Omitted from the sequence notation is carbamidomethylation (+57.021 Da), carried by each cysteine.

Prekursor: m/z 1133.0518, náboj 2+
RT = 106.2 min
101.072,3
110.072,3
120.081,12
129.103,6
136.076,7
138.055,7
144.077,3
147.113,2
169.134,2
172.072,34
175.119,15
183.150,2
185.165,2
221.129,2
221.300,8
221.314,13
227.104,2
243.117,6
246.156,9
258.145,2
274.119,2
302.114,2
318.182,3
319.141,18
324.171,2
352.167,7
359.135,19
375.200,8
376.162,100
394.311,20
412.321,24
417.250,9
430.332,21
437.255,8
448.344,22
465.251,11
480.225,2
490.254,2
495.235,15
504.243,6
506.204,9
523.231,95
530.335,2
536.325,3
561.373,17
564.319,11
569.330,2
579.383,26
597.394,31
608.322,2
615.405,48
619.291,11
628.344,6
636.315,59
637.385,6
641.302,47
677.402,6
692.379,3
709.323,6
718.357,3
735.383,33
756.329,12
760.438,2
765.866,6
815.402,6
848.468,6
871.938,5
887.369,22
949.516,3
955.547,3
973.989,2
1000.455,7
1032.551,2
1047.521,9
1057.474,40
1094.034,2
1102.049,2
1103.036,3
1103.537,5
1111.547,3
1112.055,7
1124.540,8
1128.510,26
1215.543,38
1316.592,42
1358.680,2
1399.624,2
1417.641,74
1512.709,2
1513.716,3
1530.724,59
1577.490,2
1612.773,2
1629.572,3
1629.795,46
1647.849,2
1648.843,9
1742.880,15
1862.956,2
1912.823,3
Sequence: (carb)-QFGFIVLTTSAGIMDHEEAR
Est. probability: 99%
Modifications: carbamylation on the N-terminus
Chemical formula: C99H153N27O32S
Monoisotopic mass: 2264.0896 Da
Share of listed intensity explained: 72%
Bonds covered: 19 of 19
Order taken from the database: none
Peak assignments: y1+ 175.119, y2+ 246.156, y3+ 375.200, y4+ 504.243, y5+ 641.302, y6+ 756.329, y7+ 887.369, y8+ 1000.455, y9+ 1057.474, y10+ 1128.510, y11+ 1215.543, y12+ 1316.592, y13+ 1417.641, y13++ 709.323, y14+ 1530.724, y14++ 765.866, y15+ 1629.795, y15++ 815.402, y16+ 1742.880, y16++ 871.938, y18++ 973.989, y19++ 1047.521, b1+ 172.072, b2+ 319.141, b3+ 376.162, b4+ 523.231, b5+ 636.315, b6+ 735.383, b7+ 848.468, b8+ 949.516, y13-H2O+ 1399.624, y14-H2O+ 1512.709, y15-NH3+ 1612.773, b2-NH3+ 302.114, b3-NH3+ 359.135, b4-NH3+ 506.204, b5-NH3+ 619.291, b6-NH3+ 718.357, b9-H2O+ 1032.551, a1+ 144.077, a4+ 495.235, a5+ 608.322, precursor-NH3++ 1124.540, internal GFI 318.182, internal FGF 352.167, internal GFIV 417.250, internal FGFI 465.251, Imm-Q 101.072, Imm-H 110.072, Imm-F 120.081, y14-H2O+ iso1 1513.716

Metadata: Biological source: Homo sapiens. Experimental condition: material: bladder tissue; method: LC-MS/MS, Q Exactive HF. Peptides were generated by digestion with trypsin. Precursor fragmentation: HCD.